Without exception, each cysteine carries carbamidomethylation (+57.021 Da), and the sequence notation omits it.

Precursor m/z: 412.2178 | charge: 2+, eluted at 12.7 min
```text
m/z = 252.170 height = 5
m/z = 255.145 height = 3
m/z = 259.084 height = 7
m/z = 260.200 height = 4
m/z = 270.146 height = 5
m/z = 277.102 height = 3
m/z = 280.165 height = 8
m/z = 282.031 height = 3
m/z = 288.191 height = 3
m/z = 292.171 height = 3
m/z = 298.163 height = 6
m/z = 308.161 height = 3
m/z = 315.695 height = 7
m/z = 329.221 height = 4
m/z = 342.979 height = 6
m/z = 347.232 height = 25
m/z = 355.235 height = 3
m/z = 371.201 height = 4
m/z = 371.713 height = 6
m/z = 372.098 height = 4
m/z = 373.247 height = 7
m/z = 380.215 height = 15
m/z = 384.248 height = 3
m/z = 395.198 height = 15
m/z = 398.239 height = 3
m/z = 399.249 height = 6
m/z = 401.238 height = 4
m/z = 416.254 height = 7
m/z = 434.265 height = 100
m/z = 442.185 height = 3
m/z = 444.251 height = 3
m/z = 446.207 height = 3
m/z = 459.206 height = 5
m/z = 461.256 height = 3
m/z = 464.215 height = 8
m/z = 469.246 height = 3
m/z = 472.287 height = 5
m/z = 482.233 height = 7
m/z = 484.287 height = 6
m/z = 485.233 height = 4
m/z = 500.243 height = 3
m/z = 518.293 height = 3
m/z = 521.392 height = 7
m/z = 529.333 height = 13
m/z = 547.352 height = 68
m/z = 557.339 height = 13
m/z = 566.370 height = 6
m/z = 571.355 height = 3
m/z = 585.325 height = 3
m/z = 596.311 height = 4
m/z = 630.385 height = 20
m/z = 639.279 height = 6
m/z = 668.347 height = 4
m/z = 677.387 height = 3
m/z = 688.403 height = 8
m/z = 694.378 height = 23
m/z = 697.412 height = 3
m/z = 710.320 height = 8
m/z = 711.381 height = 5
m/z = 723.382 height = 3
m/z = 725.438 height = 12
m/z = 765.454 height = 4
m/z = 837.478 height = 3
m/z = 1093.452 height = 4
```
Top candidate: EM[Oxidation]ISSLK
Reliability: confident
Modifications: oxidation on M2 | Theoretical neutral mass: 822.4157 Da | Precursor mass error: +6.5 ppm | Bond coverage: 5 of 6 | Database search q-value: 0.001 | Protein: Mitotic spindle assembly checkpoint protein MAD1 (Mad1l1, Q9WTX8) | Location: 157-163 | Species: Mus musculus | Order not shown by the fragments: L6-K7
Peaks accounted for:
434.265	y4
547.352	y5
347.232	y3
694.378	y6
630.385	y6-CH4SO
529.333	y5-H2O
416.254	y4-H2O
260.200	y2
329.221	y3-H2O
500.243	b5-CH4SO

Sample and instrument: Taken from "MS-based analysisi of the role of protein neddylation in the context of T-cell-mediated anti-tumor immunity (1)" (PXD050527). In terms of species, the sample is from Mus musculus. The study asks how protein neddylation (NEDD8 conjugation, dependent on NAE1) shapes CD8+ T-cell anti-tumor function. Proteomes of activated NAE1-knockout CD8+ T cells and of CD8+ T cells treated with the neddylation inhibitor MLN4924 were compared with controls, and NEDD8 interactors were examined. Experimental condition: extract: SDS-PAGE lane, in-gel tryptic digest. The enzyme used for digestion was trypsin. Recorded on timsTOF Pro.